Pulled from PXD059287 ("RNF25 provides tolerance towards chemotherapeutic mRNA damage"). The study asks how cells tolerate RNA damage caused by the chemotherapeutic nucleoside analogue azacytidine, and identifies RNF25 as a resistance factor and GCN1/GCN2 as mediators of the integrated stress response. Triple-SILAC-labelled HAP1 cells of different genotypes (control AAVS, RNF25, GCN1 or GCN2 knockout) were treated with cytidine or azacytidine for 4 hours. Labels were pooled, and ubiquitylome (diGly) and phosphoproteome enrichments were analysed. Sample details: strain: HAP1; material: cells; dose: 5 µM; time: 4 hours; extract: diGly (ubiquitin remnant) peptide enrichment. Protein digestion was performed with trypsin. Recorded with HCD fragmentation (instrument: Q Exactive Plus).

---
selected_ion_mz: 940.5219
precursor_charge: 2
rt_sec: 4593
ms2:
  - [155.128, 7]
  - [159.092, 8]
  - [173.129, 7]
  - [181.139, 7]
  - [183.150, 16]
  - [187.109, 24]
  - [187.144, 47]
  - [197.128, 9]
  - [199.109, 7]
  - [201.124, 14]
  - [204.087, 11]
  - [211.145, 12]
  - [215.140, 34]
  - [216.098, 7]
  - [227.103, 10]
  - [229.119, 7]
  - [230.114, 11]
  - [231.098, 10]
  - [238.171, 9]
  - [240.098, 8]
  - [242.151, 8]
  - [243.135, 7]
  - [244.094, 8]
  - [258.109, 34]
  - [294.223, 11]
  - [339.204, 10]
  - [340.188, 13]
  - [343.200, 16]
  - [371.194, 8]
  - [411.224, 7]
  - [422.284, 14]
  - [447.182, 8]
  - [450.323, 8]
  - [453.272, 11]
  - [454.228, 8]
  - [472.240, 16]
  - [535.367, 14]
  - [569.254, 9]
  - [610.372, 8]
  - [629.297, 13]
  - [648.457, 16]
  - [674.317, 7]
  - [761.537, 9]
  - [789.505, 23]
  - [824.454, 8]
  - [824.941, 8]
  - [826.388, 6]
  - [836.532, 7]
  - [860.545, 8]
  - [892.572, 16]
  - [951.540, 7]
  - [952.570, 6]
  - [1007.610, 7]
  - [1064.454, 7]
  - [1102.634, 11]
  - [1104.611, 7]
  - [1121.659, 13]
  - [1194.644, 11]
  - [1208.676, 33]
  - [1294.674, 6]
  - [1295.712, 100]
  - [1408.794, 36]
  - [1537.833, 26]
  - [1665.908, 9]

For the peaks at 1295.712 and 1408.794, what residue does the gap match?
Gap of 113.082 observed, consistent with residue mass 113.084 for leucine or isoleucine (L/I).

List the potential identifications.
TLQELSSNDMLLLQLR[+6.0201] (high)

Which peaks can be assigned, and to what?
181.139	y1
294.223	y2
422.284	y3
535.367	y4
648.457	y5
761.537	y6
892.572	y7
1007.610	y8
1121.659	y9
1208.676	y10
1295.712	y11
1408.794	y12
1537.833	y13
1665.908	y14
215.140	b2
343.200	b3
472.240	b4
1104.611	y9-NH3
824.454	y14-H2O 2+
824.941	y14-NH3 2+
197.128	b2-H2O
454.228	b4-H2O
187.144	a2
173.129	int. LS-CO
201.124	int. LS
230.114	int. QE-CO
240.098	int. QE-H2O
242.151	int. LQ
243.135	int. EL
258.109	int. QE
371.194	int. LQE

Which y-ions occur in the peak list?
y1, y2, y3, y4, y5, y6, y7, y8, y9, y10, y11, y12, y13 and y14.